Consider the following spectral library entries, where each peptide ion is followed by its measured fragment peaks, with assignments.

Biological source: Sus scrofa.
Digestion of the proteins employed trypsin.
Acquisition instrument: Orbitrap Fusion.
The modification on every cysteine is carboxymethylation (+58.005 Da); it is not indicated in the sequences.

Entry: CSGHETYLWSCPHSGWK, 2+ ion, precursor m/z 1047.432
173.48: 100
390.21: 1 (y3)
415.14: 1 (a4)
430.24: 2
443.14: 2 (b4)
477.24: 1 (y4)
480.89: 1
572.18: 4 (b5)
655.21: 1 (b6-H2O)
673.22: 2 (b6)
711.35: 4 (y6)
818.28: 1 (b7-H2O)
836.29: 2 (b7)
895.39: 2
931.36: 1 (b8-H2O)
949.37: 4 (b8)
959.40: 4 (y8)
974.88: 1
1037.46: 1
1038.43: 4 (prec-H2O++)
1135.44: 2 (b9)
1145.48: 4 (y9)
1183.56: 1
1258.57: 3 (y10)
1421.64: 1 (y11)
1422.63: 2
1522.67: 2 (y12)
1523.67: 3 (y12 iso1)
1651.72: 2 (y13)
1652.71: 2 (y13 iso1)
Posterior probability: 99%